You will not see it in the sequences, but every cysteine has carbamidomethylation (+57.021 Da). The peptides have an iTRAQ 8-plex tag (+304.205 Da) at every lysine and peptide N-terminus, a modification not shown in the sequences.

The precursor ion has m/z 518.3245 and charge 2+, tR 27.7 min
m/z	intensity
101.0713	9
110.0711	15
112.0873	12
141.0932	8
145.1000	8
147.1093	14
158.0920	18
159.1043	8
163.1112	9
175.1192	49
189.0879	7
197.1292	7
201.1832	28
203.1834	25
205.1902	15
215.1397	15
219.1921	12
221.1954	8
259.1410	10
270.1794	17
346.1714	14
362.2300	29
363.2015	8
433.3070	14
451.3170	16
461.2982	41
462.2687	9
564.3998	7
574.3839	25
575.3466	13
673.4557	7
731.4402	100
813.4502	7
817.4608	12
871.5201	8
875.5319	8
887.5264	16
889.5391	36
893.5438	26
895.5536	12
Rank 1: GVIVSTR (0.95)
Molecular formula: C38[13C]7H82N13[15N]O13; Calculated monoisotopic mass: 1034.6391 Da; Share of listed intensity explained: 35%; Bond coverage: 5 of 6; Precursor neutral mass: 1034.634 Da; Residues whose order the peaks leave open: S5-T6
Assignments:
112.0873: imm R-NH3
158.0920: y1-NH3
175.1192: y1
259.1410: y2-NH3
346.1714: y3-NH3
362.2300: b1
363.2015: y3
433.3070: a2
461.2982: b2
462.2687: y4
574.3839: b3
575.3466: y5
673.4557: b4

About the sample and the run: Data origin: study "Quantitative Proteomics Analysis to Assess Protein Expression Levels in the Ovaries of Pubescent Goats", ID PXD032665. In terms of species, the sample is from Capra hircus. Conditions of this sample: strain: Anhui white goat; material: ovary; itraq mix: prepubertal and pubertal ovaries. The proteins underwent trypsin digestion. Data were collected on Q Exactive HF.